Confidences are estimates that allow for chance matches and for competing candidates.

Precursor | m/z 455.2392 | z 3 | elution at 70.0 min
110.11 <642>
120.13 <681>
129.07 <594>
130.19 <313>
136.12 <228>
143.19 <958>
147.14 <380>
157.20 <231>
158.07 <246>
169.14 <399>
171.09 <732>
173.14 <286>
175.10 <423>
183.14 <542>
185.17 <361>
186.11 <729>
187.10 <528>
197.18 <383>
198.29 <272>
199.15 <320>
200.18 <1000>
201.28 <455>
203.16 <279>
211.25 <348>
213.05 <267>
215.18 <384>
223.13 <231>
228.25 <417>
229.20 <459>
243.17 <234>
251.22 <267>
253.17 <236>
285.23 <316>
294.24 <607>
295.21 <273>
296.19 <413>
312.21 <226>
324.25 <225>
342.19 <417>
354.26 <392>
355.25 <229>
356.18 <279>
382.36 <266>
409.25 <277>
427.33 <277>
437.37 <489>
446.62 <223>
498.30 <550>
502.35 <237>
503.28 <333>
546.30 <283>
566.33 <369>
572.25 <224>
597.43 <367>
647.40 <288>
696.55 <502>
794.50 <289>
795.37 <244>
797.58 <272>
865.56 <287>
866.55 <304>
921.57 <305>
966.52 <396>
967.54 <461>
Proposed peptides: {"VANLTAFTHDFK": "very high, 99%"}
PTMs: none
Calculated monoisotopic mass: 1362.6932 Da
Precursor mass error: +1.9 ppm
Bonds covered: 10 of 11
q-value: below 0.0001
Measured neutral mass: 1362.696 Da
Order not fixed by the main ion series: V1-A2
Peak assignments:
* 110.11 = imm. H
* 120.13 = imm. F
* 129.07 = y1-H2O+
* 143.19 = a2+
* 147.14 = y1+
* 171.09 = b2+
* 285.23 = b3+
* 294.24 = y2+
* 324.25 = y5++
* 409.25 = y3+
* 546.30 = y4+
* 597.43 = y10++
* 647.40 = y5+
* 794.50 = y6+
* 865.56 = y7+
* 966.52 = y8+

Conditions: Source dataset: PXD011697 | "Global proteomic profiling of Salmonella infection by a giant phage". The sample originates from Salmonella phage SPN3US. Sample conditions: material: cells; medium: M9CA medium with glucose. Proteolysis: trypsin. Tandem mass spectra were obtained on Orbitrap Fusion Lumos. Fragment masses are of low resolution, good to about 0.5 m/z.